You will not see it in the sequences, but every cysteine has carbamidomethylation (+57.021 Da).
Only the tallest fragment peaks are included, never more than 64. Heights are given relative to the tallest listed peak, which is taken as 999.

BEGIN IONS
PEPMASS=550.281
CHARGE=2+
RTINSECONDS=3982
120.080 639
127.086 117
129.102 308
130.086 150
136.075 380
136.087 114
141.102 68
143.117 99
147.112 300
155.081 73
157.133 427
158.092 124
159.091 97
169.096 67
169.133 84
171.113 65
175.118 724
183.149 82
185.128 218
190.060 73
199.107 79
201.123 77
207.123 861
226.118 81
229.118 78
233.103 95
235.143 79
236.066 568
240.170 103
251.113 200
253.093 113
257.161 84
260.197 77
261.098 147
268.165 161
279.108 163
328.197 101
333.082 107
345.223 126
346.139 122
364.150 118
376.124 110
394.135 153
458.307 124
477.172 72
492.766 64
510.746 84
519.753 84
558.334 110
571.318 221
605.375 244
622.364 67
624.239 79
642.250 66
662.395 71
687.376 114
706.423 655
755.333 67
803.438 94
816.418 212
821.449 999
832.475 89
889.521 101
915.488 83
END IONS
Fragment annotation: 175.118 y1 +R, 345.223 y3 +AV, 458.307 y4 +L, 605.375 y5 +F, 706.423 y6 +T, 821.449 y7 +D, 279.108 b2 +[+26.0157]-DH, 394.135 b3 +D, 642.250 b5 +TF, 755.333 b6 +L, 158.092 y1-NH3, 257.161 y2-NH3, 328.197 y3-NH3, 803.438 y7-H2O, 261.098 b2-H2O, 376.124 b3-H2O, 477.172 b4-H2O, 624.239 b5-H2O, 251.113 a2, 143.117 int AV-CO, 157.133 int LA-CO, 171.113 int AV, 185.128 int LA, 253.093 int HD, 346.139 int DTF-H2O, 364.150 int DTF, 120.080 immonium F
Putative peptide: [+26.0157]-DHDTFLAVR
Conf.: 80%
Close rivals: something unlisted - 20%

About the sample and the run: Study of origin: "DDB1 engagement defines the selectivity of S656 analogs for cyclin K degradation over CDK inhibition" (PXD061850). Material from Homo sapiens was analysed. The study characterises S656, a molecular glue degrader that drives CRL4-dependent degradation of cyclin K, found in a phenotypic screen of primary acute myeloid leukemia specimens. Whole-proteome mass spectrometry compared OCI-AML5 cells treated for 5 hours with 8 µM S656 or DMSO vehicle in biological triplicate. The sample: strain: OCI-AML5; material: cells. Proteolytic enzyme: trypsin. The mass spectrometer used was Q Exactive HF, with HCD as the fragmentation method.